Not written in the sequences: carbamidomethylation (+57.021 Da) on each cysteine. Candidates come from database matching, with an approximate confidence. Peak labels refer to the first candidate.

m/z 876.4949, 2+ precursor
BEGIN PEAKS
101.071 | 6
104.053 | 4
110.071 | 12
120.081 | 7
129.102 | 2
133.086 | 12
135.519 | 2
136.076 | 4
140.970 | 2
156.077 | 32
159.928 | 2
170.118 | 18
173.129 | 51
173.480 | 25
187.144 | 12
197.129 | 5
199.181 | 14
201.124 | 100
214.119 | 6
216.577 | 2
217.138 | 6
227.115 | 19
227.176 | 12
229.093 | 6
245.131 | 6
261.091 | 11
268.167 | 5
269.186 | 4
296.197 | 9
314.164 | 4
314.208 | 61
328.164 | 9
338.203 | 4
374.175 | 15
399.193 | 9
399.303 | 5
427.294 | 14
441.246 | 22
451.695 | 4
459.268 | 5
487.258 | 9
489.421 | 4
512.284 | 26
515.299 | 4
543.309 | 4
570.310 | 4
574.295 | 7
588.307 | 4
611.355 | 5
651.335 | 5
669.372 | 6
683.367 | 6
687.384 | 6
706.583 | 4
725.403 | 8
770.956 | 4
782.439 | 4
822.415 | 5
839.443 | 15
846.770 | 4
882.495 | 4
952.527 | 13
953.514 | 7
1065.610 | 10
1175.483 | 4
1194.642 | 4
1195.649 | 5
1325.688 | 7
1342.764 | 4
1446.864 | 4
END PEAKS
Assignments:
| m/z | ion |
|---|---|
| 156.077 | y1 +H |
| 227.115 | y2 +A |
| 441.246 | y3 +K(+86.04) |
| 512.284 | y4 +A |
| 611.355 | y5 +V |
| 725.403 | y6 +N |
| 839.443 | y7 +N |
| 952.527 | y8 +I |
| 1065.610 | y9 +L |
| 1194.642 | y10 +E |
| 1325.688 | y11 +M |
| 201.124 | b2 +TV |
| 314.208 | b3 +L |
| 427.294 | b4 +I |
| 687.384 | b6 +ME |
| 822.415 | y7-NH3 |
| 296.197 | b3-H2O |
| 669.372 | b6-H2O |
| 782.439 | b7-H2O |
| 173.129 | a2 |
| 199.181 | int LI-CO |
| 214.119 | int NV |
| 217.138 | int IM-CO |
| 227.176 | int LI |
| 229.093 | int NN |
| 245.131 | int IM |
| 261.091 | int ME |
| 328.164 | int NNV |
| 374.175 | int IME |
| 487.258 | int LIME |
| 104.053 | imm(M) |
| 110.071 | imm(H) |
| 1195.649 | y10 13C |
Hits: {"TVLIMELINNVAK(+86.04)AH": "90%"}
Mods: hydroxyisobutyrylation on K13
Chemical formula: C78H134N20O23S
Precursor error: +5.8 ppm
Share of listed intensity explained: 71%
Cleavages seen: 13 of 14
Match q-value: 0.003
Neutral mass: 1750.975 Da

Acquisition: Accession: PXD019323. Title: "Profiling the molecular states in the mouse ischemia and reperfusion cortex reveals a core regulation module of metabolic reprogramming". The sample was sourced from Mus musculus. Peptides were generated by digestion with trypsin. Tandem mass spectra were obtained on Q Exactive Plus by means of HCD fragmentation.